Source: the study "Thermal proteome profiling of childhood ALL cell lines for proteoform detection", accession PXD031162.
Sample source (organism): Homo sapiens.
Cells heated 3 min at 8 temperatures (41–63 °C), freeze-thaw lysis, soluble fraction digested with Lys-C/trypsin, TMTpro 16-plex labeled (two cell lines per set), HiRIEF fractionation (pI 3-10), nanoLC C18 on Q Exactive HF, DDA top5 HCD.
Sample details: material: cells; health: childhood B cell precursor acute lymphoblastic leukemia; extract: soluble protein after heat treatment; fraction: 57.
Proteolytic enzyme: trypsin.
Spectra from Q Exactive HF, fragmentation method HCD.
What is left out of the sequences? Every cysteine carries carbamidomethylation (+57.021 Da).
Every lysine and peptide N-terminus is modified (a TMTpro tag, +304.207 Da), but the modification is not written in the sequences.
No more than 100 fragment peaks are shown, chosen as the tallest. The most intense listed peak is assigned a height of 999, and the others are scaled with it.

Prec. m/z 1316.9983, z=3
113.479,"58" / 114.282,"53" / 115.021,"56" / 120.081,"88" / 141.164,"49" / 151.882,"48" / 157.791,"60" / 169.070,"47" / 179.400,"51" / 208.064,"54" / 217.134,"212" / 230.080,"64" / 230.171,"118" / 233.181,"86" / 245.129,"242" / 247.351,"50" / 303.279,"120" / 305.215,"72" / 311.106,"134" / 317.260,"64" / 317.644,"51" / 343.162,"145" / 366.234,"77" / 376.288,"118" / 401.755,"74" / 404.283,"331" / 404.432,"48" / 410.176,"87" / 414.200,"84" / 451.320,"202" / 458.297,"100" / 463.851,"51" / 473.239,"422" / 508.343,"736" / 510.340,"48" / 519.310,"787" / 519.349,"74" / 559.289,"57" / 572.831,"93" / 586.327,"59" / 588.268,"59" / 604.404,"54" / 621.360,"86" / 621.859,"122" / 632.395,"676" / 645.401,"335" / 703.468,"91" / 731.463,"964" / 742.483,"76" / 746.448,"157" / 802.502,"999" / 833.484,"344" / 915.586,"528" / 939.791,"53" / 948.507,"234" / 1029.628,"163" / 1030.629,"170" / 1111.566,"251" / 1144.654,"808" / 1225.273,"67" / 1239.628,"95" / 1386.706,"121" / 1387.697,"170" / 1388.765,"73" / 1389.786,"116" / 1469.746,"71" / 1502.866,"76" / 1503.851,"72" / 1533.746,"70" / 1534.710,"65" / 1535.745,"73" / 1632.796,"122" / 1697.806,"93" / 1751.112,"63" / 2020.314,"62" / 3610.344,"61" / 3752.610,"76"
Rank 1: VDIVAINDPFIDLNYM(ox)VYM(ox)FQYDSTHGK, confident, 99%
Precursor error: +3.0 ppm
Matched intensity: 76%
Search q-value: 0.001
Protein's organism: Homo sapiens
Fragment annotation: 802.502: b5, 731.463: b4, 1144.654: b8, 519.310: b2, 508.343: y2, 632.395: b3, 915.586: b6, 473.239: int. DPFI, 833.484: y5, 645.401: y3, 404.283: b1, 1111.566: y7, 245.129: int. PF, 948.507: y6, 217.134: int. PF-CO, 451.320: y1, 1030.629: b7 isotope, 1029.628: b7, 746.448: y4, 343.162: int. IND, 311.106: int. YM(ox), 1632.796: y11-CH4SO, 1386.706: y9, 376.288: a1, 1239.628: y8, 703.468: a4, 120.081: imm. F, 410.176: int. YM(ox)V, 414.200: int. AIND, 1388.765: b10, 305.215: whole tag, 1533.746: y10, 586.327: int. PFIDL, 604.404: a3